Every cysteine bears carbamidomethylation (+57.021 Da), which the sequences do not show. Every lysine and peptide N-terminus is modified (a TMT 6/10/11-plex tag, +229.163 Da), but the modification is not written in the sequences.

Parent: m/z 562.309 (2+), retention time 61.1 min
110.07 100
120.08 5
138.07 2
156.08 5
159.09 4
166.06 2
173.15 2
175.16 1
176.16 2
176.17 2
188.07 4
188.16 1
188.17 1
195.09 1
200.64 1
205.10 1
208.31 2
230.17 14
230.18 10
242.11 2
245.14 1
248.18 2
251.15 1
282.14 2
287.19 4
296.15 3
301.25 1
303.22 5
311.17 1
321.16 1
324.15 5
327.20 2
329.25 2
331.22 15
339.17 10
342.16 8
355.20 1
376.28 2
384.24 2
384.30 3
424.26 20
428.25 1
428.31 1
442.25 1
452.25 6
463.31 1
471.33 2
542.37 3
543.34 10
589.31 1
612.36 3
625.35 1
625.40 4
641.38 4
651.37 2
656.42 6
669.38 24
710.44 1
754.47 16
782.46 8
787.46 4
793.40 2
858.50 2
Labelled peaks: 205.10 y1 +W | 342.16 y2 +H | 793.40 y7 | 331.22 b1 +T | 612.36 b4 +PPS | 669.38 b5 +G | 782.46 b6 +L | 324.15 y2-H2O | 651.37 b5-H2O | 303.22 a1 | 641.38 a5 | 754.47 a6 | 242.11 int. PSG | 251.15 int. LH | 282.14 int. PPS | 339.17 int. PPSG | 355.20 int. PSGL | 452.25 int. PPSGL | 589.31 int. PPSGLH | 110.07 imm H | 159.09 imm W | 230.17 whole tag
First choice: TPPSGLHW (strong)
Chemical formula: C50[13C]4H79N12[15N]O13
Backbone bonds with an ion: 5 of 7
Source protein: Polymerase delta-interacting protein 2 (POLDIP2, Q9Y2S7)
Precursor neutral mass: 1122.603 Da

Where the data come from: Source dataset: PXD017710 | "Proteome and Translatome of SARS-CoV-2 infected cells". Sampled organism(s): Homo sapiens. Sample conditions: run type: fraction series; material: cells; fraction: 8. Proteolysis was carried out with trypsin. Precursors were fragmented using HCD; instrument: Q Exactive HF.